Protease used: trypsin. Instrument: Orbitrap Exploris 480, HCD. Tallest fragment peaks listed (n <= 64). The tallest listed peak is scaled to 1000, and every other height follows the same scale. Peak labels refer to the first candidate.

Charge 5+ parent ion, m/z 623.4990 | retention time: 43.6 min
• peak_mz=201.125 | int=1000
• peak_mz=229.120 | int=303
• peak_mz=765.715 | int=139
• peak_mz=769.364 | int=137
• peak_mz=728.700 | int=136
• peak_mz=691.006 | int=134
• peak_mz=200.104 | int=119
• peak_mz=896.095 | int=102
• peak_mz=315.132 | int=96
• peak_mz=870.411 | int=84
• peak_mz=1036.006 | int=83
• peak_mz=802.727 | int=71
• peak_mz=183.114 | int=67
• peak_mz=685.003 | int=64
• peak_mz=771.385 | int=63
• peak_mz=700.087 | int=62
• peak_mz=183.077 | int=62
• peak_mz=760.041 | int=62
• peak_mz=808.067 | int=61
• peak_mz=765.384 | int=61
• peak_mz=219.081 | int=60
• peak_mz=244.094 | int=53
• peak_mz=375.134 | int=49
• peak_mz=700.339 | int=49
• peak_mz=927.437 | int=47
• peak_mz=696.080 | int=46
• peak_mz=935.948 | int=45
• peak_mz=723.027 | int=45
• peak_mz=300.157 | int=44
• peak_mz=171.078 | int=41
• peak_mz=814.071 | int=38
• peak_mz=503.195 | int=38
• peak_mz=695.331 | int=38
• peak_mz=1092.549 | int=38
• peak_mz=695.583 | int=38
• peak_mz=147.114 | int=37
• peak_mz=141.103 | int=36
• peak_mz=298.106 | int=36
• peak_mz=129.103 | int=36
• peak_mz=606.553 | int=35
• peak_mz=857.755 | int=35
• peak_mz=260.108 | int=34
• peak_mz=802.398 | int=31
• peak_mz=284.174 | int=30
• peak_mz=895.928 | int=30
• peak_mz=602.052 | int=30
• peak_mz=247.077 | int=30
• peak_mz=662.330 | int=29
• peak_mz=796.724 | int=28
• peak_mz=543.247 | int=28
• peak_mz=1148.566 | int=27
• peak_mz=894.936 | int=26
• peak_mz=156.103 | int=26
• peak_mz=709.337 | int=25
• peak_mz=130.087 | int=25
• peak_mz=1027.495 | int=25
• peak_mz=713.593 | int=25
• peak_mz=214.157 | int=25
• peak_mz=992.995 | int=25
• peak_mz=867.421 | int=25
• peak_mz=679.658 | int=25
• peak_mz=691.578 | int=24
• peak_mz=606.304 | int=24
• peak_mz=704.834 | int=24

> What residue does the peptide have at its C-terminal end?
Lysine, symbol K.

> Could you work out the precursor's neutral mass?
Result 3112.459 Da; calc: (m/z − 1.00728) × 5.

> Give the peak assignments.
147.114 y_1 | 284.174 y_2 | 769.364 y_7 | 870.411 y_8 | 867.421 y_15^2+ | 935.948 y_16^2+ | 1036.006 y_18^2+ | 691.006 y_18^3+ | 1092.549 y_19^2+ | 728.700 y_19^3+ | 771.385 y_20^3+ | 814.071 y_21^3+ | 857.755 y_22^3+ | 896.095 y_23^3+ | 229.120 b_2 | 300.157 b_3 | 543.247 b_5 | 129.103 y_1-H2O | 130.087 y_1-NH3 | 927.437 y_16-NH3^2+ | 1027.495 y_18-NH3^2+ | 201.125 a_2 | 200.104 int AQ | 219.081 int DM-CO | 244.094 int QD | 247.077 int DM | 260.108 int MQ | 315.132 int AQD | 375.134 int QDM | 503.195 int QDMQ

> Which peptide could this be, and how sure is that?
DLAQDMQQISLHDRPLMNHTGGEQNHK
Confidence: confident, 99%

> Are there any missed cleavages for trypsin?
No, none.

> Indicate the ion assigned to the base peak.
The m/z 201.125 peak is a_2, meaning the first 2 residues (DL), charge 1+, minus CO.

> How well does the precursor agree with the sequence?
The calculated value is m/z 623.4986, and the resulting error is +0.6 ppm.